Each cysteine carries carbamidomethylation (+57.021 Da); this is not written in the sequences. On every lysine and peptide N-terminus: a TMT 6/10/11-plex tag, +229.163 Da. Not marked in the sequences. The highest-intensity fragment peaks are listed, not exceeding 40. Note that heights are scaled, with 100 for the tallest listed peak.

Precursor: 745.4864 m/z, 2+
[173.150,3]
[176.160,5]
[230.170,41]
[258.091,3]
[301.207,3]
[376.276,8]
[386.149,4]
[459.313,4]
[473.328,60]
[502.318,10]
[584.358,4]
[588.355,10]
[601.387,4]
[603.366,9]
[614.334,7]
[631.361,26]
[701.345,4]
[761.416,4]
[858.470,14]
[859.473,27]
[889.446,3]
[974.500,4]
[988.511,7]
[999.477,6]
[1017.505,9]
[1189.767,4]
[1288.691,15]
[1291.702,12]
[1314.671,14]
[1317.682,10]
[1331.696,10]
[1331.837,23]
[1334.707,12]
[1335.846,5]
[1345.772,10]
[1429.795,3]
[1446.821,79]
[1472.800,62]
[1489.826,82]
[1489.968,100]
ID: AAGAGKVTK [0.80]; or AATKRQK [0.05]
More than one sequence is compatible with the scan.
Peak identities under the best match: 376.276 = y1 | 1189.767 = y8 | 301.207 = b1 | 459.313 = y2-H2O | 1489.968 = precursor | 230.170 = whole tag

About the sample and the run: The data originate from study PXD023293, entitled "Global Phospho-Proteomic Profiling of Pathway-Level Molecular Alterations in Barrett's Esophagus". Sampled organism(s): Homo sapiens. The sample: material: esophageal biopsy; multiplexed: Barrett's esophagus, paired adjacent normal and non-Barrett's control biopsies. Protease for the digest: trypsin. Mass spectrometer used: Q Exactive HF-X. The software merged each recognised isotope cluster into one peak at charge 1.